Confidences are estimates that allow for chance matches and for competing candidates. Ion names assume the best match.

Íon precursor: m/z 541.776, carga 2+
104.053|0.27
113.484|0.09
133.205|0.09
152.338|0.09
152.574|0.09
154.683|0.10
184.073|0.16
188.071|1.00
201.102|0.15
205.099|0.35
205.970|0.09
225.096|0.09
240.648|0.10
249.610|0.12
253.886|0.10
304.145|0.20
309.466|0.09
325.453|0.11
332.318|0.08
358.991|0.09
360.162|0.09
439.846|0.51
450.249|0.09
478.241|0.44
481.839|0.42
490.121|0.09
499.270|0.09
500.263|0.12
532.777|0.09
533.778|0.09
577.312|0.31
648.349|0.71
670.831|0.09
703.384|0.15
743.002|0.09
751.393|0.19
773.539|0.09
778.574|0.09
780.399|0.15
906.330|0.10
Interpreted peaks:
y1 +W: 205.10
b2 +HS: 225.10
b5 +GPV: 478.24
b6 +V: 577.31
b7 +A: 648.35
a5: 450.25
prec-H2O++: 532.78
Imm-M: 104.05
Call: HSGPVVAMVW (confidence 99%)
Formula: C50H75N13O12S | Explained intensity: 31% | Backbone bonds with an ion: 5 of 9 | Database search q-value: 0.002 | Taxon: Homo sapiens | Observed mass: 1081.537 Da

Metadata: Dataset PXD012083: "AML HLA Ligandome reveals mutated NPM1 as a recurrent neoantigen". The biological material was derived from Homo sapiens. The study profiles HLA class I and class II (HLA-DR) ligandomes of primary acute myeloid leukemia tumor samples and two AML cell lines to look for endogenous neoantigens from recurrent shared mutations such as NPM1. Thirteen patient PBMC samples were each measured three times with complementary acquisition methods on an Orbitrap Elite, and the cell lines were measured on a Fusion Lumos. Was there a digestion step? No, the peptides were measured without protease treatment. MS/MS fragmentation: HCD.